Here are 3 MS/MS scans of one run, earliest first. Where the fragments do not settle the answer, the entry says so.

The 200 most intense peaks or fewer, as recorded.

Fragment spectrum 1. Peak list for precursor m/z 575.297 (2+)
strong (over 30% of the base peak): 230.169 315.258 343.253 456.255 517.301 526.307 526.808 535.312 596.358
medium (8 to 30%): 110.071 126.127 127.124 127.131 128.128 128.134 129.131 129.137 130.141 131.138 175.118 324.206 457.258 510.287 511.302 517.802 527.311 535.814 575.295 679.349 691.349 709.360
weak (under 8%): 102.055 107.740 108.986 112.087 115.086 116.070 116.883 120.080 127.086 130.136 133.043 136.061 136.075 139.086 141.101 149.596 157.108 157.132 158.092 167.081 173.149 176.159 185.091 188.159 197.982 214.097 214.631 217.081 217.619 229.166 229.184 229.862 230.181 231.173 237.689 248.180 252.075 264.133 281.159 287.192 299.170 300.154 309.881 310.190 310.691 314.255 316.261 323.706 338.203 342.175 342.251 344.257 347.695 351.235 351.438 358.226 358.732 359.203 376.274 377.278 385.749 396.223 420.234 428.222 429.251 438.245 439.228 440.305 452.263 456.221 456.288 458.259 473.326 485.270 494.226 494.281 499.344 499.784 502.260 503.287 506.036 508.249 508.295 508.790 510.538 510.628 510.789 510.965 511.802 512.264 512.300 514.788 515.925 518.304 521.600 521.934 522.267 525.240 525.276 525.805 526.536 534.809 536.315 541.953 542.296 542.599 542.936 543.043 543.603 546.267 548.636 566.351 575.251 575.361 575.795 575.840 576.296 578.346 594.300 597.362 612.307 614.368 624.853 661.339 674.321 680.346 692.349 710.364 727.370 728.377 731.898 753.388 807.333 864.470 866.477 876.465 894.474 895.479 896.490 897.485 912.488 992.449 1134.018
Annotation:
mz,ion
175.118,y1
359.203,y3
456.255,y4
807.333,y7
343.253,b1
440.305,b2
157.108,y1-H2O
158.092,y1-NH3
342.175,y3-NH3
438.245,y4-H2O
439.228,y4-NH3
525.276,y5-H3PO4
612.307,y6-H3PO4
709.360,y7-H3PO4
596.358,b4-H3PO4
315.258,a1
499.344,a3
526.307,parent-H3PO4(2+)
575.295,parent(2+)
167.081,internal-PS-H2O
185.091,internal-PS
112.087,immonium R-NH3
230.169,intact tag
126.127,tag reporter
127.124,tag reporter
127.131,tag reporter
128.128,tag reporter
128.134,tag reporter
129.131,tag reporter
129.137,tag reporter
130.136,tag reporter
130.141,tag reporter
131.138,tag reporter
231.173,intact tag iso1
316.261,a1 iso1
344.257,b1 iso1
457.258,y4 iso1
458.259,y4 iso2
526.808,parent-H3PO4(2+) iso1
527.311,parent-H3PO4(2+) iso2
575.795,parent(2+) iso1
576.296,parent(2+) iso2
597.362,b4-H3PO4 iso1
710.364,y7-H3PO4 iso1
What it could be:
* (+229.16)-IPSS(+79.97)PPSR: more likely than not
Measured neutral mass: 1148.579 Da

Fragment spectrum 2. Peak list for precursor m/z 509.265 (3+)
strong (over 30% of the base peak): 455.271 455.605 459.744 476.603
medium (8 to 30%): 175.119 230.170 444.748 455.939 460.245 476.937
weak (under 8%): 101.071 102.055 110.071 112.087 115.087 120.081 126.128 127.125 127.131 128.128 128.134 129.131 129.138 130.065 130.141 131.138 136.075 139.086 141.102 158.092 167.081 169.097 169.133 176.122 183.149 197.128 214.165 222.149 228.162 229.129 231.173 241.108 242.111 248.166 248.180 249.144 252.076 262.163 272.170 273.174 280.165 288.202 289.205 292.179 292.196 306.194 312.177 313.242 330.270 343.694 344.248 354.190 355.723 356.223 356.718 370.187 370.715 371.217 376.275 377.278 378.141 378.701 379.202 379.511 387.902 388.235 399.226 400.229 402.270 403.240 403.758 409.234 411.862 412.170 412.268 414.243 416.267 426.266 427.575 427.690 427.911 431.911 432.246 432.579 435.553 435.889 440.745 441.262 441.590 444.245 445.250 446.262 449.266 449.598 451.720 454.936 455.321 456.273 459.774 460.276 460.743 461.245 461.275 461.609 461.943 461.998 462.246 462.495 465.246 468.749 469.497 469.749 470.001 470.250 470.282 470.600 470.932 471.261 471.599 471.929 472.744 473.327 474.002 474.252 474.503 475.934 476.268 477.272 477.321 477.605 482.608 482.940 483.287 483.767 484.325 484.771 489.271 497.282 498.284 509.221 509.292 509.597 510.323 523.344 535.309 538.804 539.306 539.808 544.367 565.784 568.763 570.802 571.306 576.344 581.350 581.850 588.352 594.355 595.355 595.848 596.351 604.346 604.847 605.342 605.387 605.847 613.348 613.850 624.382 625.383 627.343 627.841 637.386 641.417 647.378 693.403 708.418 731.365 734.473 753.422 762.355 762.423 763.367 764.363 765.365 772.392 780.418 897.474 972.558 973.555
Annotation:
mz,ion
175.119,y1
288.202,y2
222.149,b2(2+)
306.194,b4(2+)
370.715,b5(2+)
399.226,b6(2+)
472.744,b7(2+)
158.092,y1-NH3
484.325,y4-H3PO4
426.266,b2-NH3
262.163,b3-NH3(2+)
594.355,b4-NH3
780.418,b6-NH3
570.802,b9-H3PO4(2+)
627.343,b10-H3PO4(2+)
476.603,parent-H3PO4(3+)
102.055,immonium E
112.087,immonium R-NH3
230.170,intact tag
126.128,tag reporter
127.125,tag reporter
127.131,tag reporter
128.128,tag reporter
128.134,tag reporter
129.131,tag reporter
129.138,tag reporter
130.141,tag reporter
131.138,tag reporter
176.122,y1 iso1
231.173,intact tag iso1
289.205,y2 iso1
371.217,b5(2+) iso1
476.937,parent-H3PO4(3+) iso1
477.272,parent-H3PO4(3+) iso2
477.605,parent-H3PO4(3+) iso3
571.306,b9-H3PO4(2+) iso1
595.355,b4-NH3 iso1
627.841,b10-H3PO4(2+) iso1
What it could be:
* (+229.16)-RGPAEGM(+15.99)LT(+79.97)LR: about even
Measured neutral mass: 1524.773 Da

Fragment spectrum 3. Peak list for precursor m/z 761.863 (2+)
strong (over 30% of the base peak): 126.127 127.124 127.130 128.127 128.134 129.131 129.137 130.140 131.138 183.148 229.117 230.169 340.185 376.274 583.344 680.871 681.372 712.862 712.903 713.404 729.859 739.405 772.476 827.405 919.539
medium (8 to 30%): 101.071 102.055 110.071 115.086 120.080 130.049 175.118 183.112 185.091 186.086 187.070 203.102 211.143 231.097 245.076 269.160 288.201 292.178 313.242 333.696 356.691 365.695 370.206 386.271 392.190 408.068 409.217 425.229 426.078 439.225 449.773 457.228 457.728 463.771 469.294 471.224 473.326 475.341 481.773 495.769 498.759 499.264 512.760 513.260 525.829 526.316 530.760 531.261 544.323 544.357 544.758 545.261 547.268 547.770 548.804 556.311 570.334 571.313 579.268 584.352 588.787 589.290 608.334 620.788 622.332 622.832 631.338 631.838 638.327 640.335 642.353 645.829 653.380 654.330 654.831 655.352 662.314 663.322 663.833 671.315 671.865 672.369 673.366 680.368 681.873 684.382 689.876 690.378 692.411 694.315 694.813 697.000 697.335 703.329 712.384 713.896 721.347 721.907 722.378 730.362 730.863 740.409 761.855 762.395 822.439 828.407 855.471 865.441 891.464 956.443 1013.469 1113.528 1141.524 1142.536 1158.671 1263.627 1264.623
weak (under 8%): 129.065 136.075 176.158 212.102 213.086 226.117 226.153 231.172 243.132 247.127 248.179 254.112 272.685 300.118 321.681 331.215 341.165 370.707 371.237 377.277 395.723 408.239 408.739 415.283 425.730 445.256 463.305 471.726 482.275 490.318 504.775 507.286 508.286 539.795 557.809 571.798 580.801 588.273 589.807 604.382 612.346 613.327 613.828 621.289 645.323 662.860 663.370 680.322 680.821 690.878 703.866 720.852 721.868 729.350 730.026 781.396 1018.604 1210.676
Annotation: no assignments
What it could be: unidentified
Measured neutral mass: 1521.711 Da

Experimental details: organism=Danio rerio. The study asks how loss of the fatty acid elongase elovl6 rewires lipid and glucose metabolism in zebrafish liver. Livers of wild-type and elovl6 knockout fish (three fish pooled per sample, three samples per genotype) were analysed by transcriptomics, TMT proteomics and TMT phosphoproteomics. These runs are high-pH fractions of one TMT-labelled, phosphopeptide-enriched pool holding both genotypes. Recorded for this sample: material: liver; extract: IMAC phosphopeptide enrichment; tmt mix: wild type and elovl6 knockout livers. Digest: trypsin. Instrument = Q Exactive Plus; fragmentation = HCD.